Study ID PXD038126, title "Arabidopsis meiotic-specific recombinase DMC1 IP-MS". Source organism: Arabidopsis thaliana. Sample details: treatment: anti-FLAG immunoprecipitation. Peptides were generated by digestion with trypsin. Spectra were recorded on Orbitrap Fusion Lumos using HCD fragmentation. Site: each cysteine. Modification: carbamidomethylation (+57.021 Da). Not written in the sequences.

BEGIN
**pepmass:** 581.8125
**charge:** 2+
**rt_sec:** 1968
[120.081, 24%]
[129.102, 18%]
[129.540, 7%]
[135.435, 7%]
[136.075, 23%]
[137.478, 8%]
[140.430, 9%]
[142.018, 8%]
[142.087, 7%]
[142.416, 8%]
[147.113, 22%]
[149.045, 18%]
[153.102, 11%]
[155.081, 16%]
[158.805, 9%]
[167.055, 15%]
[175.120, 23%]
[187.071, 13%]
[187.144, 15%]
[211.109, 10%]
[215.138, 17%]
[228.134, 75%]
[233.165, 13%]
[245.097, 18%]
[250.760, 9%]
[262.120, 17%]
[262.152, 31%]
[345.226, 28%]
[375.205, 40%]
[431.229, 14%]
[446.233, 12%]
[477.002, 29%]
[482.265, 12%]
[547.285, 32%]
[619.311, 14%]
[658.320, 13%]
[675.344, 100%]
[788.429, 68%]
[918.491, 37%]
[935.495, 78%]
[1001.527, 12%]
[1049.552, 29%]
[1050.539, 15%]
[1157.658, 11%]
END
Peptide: INFIQSDAVR
Estimated confidence: firm
Calculated monoisotopic mass: 1161.6142 Da
Precursor error: -3.2 ppm
Matched intensity: 55%
Residues whose order the peaks leave open: S6-D7, A8-V9
Marked peaks: 675.344: y6 | 935.495: y8 | 228.134: b2 | 788.429: y7 | 375.205: b3 | 547.285: y5 | 1049.552: y9 | 345.226: y3 | 120.081: imm F | 175.120: y1 | 262.120: int. NF | 187.071: int. DA | 658.320: y6-NH3 | 211.109: b2-NH3